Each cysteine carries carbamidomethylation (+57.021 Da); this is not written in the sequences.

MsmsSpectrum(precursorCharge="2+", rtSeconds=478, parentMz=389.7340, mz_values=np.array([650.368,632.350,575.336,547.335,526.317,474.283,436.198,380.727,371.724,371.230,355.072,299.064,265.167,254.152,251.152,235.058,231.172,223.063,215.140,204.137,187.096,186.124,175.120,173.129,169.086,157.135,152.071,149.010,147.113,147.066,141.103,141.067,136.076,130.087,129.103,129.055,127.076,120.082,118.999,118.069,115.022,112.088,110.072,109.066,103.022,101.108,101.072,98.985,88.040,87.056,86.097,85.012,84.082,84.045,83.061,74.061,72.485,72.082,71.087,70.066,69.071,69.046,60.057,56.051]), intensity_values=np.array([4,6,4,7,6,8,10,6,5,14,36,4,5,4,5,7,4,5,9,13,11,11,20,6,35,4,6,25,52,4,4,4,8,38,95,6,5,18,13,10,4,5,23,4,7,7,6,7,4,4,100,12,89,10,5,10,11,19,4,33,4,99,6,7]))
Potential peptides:
1) RLFGTGK (fairly high)
Modifications: none
Molecular formula: C35H59N11O9
Calculated mass: 777.4497 Da
Error: +4.8 ppm
Matched intensity: 46%
Bonds covered: 3 of 6
Organism: Kuenenia stuttgartiensis
Measured neutral mass: 777.453 Da
Annotated peaks: Imm-T 74.061; Imm-K-NH3 84.082; Imm-L/I 86.097; Imm-K 101.108; Imm-R-NH3 112.088; Imm-F 120.082; y1-H2O 129.103; y1-NH3 130.087; y1 147.113; y2-H2O 186.124; y2 204.137; precursor-H2O++ 380.727; b4 474.283; a5 547.335; b5 575.336; b6 632.350

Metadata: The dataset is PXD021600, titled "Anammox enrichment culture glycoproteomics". Species listed for the study: Candidatus Kuenenia stuttgartensis and Candidatus Brocadia sapporoensis. Experimental condition: material: enrichment culture biomass. The protease here was trypsin. Note that the data were acquired on Q Exactive with HCD fragmentation.